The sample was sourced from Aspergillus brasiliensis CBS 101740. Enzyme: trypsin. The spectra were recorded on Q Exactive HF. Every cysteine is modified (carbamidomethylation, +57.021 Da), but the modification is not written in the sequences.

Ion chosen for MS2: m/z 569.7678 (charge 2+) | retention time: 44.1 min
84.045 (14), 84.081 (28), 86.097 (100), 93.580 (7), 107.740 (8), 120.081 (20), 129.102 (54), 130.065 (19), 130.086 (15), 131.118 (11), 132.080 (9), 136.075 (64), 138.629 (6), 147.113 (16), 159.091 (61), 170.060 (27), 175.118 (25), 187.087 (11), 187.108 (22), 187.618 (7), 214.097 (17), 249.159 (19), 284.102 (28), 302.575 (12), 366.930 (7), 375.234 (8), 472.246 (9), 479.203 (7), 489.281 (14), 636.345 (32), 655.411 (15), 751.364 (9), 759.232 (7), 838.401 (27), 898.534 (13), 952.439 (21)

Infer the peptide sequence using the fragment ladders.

Precursor: m/z 569.7678; charge: 2+; neutral mass: 1137.521 Da.

y ions, from the C-terminus, starting at water plus a proton (19.018):
y1 175.118: +156.100 = R
y3 375.234: +200.116 = maybe L/I + S, or T + V; order not shown
y4 489.281: +114.047 = N
y5 636.345: +147.064 = F
y6 751.364: +115.019 = D
y7 838.401: +87.037 = S
y8 952.439: +114.038 = N
From: last y ion; to: whole peptide (MH+); difference: 186.09 = W

Result: WNSDFN<200.116>R, incomplete where a mass is shown.

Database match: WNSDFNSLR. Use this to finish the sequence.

SL weighs 200.116, for the gap of 200.116.
Total: 1137.520 Da calculated, 1137.521 Da from the precursor.

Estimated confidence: near certain, 99%
Assigned peaks: [(86.10, "immonium L/I"), (120.08, "immonium F"), (159.09, "immonium W"), (175.12, "y1+"), (284.10, "b2-NH3+"), (375.23, "y3+"), (472.25, "y4-NH3+"), (489.28, "y4+"), (636.35, "y5+"), (751.36, "y6+"), (838.40, "y7+"), (952.44, "y8+")]